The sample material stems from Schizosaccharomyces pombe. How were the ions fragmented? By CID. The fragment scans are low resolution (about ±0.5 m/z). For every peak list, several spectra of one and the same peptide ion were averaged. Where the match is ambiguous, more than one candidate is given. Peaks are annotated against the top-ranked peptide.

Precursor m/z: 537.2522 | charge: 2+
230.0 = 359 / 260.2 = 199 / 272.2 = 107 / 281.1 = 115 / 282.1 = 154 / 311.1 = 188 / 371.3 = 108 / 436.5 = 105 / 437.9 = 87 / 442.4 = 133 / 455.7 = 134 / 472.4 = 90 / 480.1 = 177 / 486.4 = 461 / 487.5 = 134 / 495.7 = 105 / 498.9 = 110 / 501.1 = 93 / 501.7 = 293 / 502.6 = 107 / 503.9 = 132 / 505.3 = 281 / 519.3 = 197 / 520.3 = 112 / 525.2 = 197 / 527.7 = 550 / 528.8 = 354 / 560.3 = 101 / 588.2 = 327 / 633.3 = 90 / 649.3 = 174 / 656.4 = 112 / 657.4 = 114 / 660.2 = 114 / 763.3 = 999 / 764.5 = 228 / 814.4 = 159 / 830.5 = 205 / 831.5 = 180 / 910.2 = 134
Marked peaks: {"260.2": "y2 +LK", "486.4": "y4 +PE", "649.3": "y5 +Y", "763.3": "y6 +N", "455.7": "y7++ +M[+15.9949]", "311.1": "b2 +YM[+15.9949]", "588.2": "b4 +NY", "814.4": "b6 +PE", "371.3": "y3-H2O", "487.5": "y4 13C"}
Peptide candidates:
1. YM[+15.9949]NYPELK (confident)
Formula: C49H72N10O15S; Theoretical neutral mass: 1072.4899 Da; Bond coverage: 5 of 7; From protein: Vacuolar transporter chaperone complex subunit 2 (vtc2, O13718); Protein's organism: Schizosaccharomyces pombe